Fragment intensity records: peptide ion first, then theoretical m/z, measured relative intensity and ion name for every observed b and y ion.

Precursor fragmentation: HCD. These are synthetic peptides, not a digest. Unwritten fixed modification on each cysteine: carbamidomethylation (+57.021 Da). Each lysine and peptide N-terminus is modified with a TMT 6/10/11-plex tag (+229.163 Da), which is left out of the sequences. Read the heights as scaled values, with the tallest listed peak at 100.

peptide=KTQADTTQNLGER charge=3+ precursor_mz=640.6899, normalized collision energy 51
175.119 / 95 "y1"
181.095 / 4 "y3^2"
294.218 / 8 "b1^2"
304.162 / 5 "y2"
344.742 / 12 "b2^2"
361.183 / 16 "y3"
408.771 / 32 "b3^2"
444.289 / 14 "b4^2"
474.267 / 15 "y4"
501.803 / 100 "b5^2"
552.327 / 14 "b6^2"
587.428 / 12 "b1"
588.310 / 10 "y5"
602.851 / 8 "b7^2"
666.880 / 3 "b8^2"
688.476 / 3 "b2"
716.369 / 8 "y6"
816.534 / 4 "b3"
817.416 / 5 "y7"
918.464 / 30 "y8"
1002.598 / 9 "b5"
1033.491 / 3 "y9"
1104.528 / 3 "y10"
1333.634 / 3 "y12"

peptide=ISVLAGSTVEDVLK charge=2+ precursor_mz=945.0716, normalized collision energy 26
343.254 / 82 "b1"
376.276 / 94 "y1"
430.286 / 29 "b2"
489.360 / 41 "y2"
529.355 / 76 "b3"
588.428 / 100 "y3"
642.439 / 88 "b4"
703.455 / 24 "y4"
713.476 / 94 "b5"
770.497 / 24 "b6"
832.498 / 24 "y5"
857.529 / 24 "b7"
931.566 / 18 "y6"
958.577 / 12 "b8"
1032.614 / 18 "y7"
1176.667 / 47 "y9"
1247.704 / 29 "y10"
1301.715 / 24 "b11"
1360.788 / 18 "y11"
1400.783 / 6 "b12"
1513.867 / 6 "b13"
1546.889 / 12 "y13"

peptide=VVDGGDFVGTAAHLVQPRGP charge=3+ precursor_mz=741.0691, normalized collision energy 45
116.071 / 2 "y1"
173.092 / 5 "y2"
329.193 / 4 "y3"
329.239 / 21 "b1"
426.246 / 20 "y4"
428.307 / 11 "b2"
452.262 / 2 "y8^2"
523.299 / 2 "y10^2"
543.334 / 26 "b3"
554.305 / 7 "y5"
600.355 / 5 "b4"
653.373 / 31 "y6"
657.377 / 8 "b5"
766.457 / 26 "y7"
772.404 / 100 "b6"
903.516 / 11 "y8"
919.472 / 36 "b7"
974.553 / 10 "y9"
1018.541 / 7 "b8"
1045.590 / 5 "y10"
1075.562 / 4 "b9"
1146.638 / 1 "y11"
1176.610 / 3 "b10"
1203.659 / 9 "y12"
1247.647 / 2 "b11"
1302.728 / 2 "y13"
1318.684 / 2 "b12"

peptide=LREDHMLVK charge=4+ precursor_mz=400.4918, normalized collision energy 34
294.166 / 5 "b5^3"
372.216 / 95 "b4^2"
376.276 / 60 "y1"
440.746 / 100 "b5^2"
475.344 / 48 "y2"
486.281 / 2 "y6^2"
506.266 / 35 "b6^2"
562.808 / 6 "b7^2"
588.428 / 9 "y3"
743.425 / 3 "b4"
880.484 / 2 "b5"

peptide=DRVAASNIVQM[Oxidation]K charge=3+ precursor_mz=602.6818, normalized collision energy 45
251.153 / 8 "b2^2"
300.687 / 1 "b3^2"
336.206 / 4 "b4^2"
345.197 / 9 "b1"
371.724 / 4 "b5^2"
376.276 / 45 "y1"
415.240 / 14 "b6^2"
472.262 / 100 "b7^2"
501.298 / 5 "b2"
523.311 / 6 "y2"
528.804 / 28 "b8^2"
578.338 / 9 "b9^2"
600.367 / 2 "b3"
642.367 / 5 "b10^2"
651.370 / 6 "y3"
671.404 / 2 "b4"
742.441 / 2 "b5"
750.438 / 2 "y4"
829.473 / 5 "b6"
943.516 / 36 "b7"
1056.600 / 6 "b8"
1155.668 / 2 "b9"

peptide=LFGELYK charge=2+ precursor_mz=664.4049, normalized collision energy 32
343.254 / 96 "b1"
376.276 / 46 "y1"
490.323 / 42 "b2"
539.339 / 43 "y2"
547.344 / 13 "b3"
652.423 / 44 "y3"
676.387 / 53 "b4"
781.466 / 13 "y4"
789.471 / 34 "b5"
838.487 / 60 "y5"
952.534 / 24 "b6"
985.556 / 100 "y6"

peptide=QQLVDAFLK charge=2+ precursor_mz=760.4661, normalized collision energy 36
358.229 / 63 "b1"
376.276 / 66 "y1"
486.287 / 58 "b2"
489.360 / 34 "y2"
599.371 / 56 "b3"
636.428 / 26 "y3"
698.440 / 38 "b4"
707.465 / 100 "y4"
813.467 / 93 "b5"
822.492 / 54 "y5"
884.504 / 38 "b6"
921.561 / 42 "y6"
1031.572 / 41 "b7"
1034.645 / 29 "y7"
1144.656 / 28 "b8"
1162.703 / 33 "y8"